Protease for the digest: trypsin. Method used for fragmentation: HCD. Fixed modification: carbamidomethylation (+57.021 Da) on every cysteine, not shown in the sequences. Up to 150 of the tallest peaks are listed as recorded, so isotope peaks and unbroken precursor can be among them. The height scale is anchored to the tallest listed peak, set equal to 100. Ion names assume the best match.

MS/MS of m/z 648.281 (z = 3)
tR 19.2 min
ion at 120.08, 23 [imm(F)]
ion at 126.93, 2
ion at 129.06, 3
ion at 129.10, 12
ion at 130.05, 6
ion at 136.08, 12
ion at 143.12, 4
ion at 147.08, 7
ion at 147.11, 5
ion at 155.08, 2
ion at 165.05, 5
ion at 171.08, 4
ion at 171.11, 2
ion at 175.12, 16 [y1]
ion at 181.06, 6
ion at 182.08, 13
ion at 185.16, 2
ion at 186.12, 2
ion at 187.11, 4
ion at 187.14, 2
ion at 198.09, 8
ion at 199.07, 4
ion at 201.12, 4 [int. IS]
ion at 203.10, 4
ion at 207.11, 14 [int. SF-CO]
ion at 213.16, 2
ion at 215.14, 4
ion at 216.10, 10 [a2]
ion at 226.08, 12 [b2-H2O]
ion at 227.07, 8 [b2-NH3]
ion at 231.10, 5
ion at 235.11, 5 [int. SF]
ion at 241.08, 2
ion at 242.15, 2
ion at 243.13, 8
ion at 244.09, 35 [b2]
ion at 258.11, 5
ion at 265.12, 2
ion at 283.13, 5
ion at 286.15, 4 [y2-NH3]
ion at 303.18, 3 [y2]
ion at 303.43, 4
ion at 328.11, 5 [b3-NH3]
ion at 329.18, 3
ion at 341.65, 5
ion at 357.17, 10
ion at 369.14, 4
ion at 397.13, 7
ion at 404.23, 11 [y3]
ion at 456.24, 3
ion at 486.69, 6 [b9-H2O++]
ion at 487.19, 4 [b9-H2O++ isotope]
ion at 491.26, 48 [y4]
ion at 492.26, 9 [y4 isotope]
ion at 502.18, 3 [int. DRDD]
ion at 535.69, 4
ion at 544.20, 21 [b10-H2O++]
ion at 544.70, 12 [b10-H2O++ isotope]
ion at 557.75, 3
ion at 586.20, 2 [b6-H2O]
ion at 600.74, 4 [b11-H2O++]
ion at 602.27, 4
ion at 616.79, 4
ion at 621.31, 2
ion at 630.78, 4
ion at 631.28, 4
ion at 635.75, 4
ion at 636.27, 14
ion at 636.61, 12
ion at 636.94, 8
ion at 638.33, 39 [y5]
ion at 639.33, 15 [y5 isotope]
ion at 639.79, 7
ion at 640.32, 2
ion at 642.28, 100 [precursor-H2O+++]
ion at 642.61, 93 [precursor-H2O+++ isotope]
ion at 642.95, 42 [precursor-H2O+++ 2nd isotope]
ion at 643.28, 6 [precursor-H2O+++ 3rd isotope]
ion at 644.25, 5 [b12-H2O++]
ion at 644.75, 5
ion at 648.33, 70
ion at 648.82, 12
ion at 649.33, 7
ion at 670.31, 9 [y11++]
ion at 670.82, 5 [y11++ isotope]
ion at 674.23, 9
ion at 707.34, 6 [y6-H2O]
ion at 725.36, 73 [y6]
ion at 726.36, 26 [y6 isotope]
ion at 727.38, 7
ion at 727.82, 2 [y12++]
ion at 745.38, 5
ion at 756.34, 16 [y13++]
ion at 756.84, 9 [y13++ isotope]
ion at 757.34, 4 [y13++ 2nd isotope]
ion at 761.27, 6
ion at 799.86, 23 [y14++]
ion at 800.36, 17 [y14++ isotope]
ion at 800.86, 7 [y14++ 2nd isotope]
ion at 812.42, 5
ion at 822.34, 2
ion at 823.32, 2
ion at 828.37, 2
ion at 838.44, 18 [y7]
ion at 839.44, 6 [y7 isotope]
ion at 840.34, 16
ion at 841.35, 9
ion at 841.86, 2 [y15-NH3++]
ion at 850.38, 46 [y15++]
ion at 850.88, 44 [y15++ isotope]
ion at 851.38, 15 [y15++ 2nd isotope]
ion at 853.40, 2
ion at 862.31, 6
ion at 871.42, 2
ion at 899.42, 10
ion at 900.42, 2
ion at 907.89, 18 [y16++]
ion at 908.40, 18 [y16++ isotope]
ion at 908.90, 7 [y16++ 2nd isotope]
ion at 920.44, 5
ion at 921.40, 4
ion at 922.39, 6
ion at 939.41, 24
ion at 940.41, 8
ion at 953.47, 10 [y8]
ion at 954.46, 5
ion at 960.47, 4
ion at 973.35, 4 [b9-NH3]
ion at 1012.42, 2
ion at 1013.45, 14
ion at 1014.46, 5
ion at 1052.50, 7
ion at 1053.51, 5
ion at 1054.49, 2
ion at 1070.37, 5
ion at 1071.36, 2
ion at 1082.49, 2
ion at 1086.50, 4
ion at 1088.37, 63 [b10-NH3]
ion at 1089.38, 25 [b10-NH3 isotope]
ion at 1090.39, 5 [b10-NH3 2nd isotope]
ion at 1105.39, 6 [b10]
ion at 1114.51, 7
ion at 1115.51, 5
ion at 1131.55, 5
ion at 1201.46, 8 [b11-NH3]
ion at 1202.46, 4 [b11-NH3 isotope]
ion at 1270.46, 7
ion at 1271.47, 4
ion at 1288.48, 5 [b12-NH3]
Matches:
* QDTSGDRDDDISFSTQR, 90%
Modified residues: none | Elemental formula: C76H119N25O35 | Calculated mass: 1941.8300 Da | Bond coverage: 14 of 16 | Protein match: Protein Hook-like (AWC38_SpisGene4026, A0A2B4SKF4) | Residues: 228-244 | Protein's organism: Stylophora pistillata | Observed mass: 1941.821 Da